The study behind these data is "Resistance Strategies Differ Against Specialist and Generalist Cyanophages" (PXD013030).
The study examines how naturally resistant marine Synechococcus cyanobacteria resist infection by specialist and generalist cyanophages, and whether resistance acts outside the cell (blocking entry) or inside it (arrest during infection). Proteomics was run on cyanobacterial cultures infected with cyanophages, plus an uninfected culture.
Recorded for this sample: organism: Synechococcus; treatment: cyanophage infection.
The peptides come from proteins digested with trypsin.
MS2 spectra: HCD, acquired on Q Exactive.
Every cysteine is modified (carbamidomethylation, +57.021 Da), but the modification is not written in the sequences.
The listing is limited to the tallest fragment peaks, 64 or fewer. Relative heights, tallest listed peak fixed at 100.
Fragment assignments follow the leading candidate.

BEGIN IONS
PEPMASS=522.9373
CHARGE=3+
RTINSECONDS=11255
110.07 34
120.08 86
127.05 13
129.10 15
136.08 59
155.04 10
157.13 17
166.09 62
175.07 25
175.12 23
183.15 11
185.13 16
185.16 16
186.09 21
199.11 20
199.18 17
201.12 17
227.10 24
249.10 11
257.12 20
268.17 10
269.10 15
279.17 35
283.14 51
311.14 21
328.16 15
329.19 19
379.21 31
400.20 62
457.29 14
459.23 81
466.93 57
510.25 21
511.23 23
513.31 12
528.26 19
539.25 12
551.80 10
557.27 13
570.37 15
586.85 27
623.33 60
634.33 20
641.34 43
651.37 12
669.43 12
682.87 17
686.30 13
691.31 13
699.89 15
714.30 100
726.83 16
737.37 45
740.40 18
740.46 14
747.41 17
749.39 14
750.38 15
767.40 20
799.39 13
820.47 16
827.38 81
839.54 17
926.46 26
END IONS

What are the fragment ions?
b6: 714.30
b7: 827.38
y3: 400.20
y5: 641.34
imm H: 110.07
LQH internal: 379.21
b8: 926.46
a2: 175.07
y4-NH3: 511.23
y4-H2O: 510.25
y4: 528.26
y6: 740.40
y11 2+: 682.87
a6: 686.30
a7: 799.39

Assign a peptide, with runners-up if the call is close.
DSERPEIVLQHML (prob. 99%)